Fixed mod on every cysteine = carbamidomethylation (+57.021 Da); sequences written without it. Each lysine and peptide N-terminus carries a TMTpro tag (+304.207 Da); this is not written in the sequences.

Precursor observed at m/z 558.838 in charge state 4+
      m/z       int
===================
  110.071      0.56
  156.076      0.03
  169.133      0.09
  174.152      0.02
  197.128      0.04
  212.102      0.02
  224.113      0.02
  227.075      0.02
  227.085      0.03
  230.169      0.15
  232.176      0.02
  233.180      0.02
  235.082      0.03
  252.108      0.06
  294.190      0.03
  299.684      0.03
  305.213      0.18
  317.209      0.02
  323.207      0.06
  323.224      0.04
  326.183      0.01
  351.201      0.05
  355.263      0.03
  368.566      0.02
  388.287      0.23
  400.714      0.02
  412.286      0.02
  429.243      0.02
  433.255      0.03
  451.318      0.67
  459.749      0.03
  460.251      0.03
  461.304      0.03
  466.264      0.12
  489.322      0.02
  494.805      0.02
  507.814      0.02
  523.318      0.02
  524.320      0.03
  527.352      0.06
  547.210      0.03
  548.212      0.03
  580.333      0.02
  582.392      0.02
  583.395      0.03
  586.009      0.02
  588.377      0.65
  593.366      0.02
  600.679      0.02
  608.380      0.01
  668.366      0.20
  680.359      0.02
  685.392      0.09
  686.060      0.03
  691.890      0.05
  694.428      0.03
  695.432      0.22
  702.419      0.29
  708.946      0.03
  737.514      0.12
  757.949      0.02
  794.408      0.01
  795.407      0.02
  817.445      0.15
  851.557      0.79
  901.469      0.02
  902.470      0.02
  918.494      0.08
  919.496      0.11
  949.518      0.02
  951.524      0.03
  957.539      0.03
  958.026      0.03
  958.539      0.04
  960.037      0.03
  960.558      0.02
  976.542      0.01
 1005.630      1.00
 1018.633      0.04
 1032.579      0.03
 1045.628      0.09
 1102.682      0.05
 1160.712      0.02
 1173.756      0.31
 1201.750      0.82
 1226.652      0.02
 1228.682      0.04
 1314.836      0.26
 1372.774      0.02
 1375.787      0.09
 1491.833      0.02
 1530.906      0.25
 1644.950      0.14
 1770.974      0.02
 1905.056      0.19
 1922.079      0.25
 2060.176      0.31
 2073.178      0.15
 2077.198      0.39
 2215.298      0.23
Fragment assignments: 451.318: y1, 588.377: y2, 702.419: y3, 817.445: y4, 918.494: y5, 459.749: y5++, 737.514: b1, 851.557: b2, 1005.630: b4, 1102.682: b5, 1201.750: b6, 1314.836: b7, 1530.906: b9, 1644.950: b10, 685.392: y3-NH3, 400.714: y4-NH3++, 901.469: y5-NH3, 494.805: b4-NH3++, 1173.756: a6, 169.133: internal PV-CO, 197.128: internal PV, 212.102: internal NP, 224.113: internal NH-CO, 252.108: internal NH, 351.201: internal PGPV, 110.071: imm(H), 305.213: tag ion, 460.251: y5++ isotope, 902.470: y5-NH3 isotope
Putative IDs:
  KNPGPVITDNHK 99%
Chemical formula: C81[13C]21H169N21[15N]6O27 | Backbone bonds with an ion: 10 of 11 | Precursor neutral mass: 2231.323 Da | Order not fixed by the main ion series: P3-G4

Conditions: Protein digestion was performed with trypsin. The instrument used was Orbitrap Exploris 480. Where isotope peaks gave a fragment's charge, it was converted to its singly charged m/z.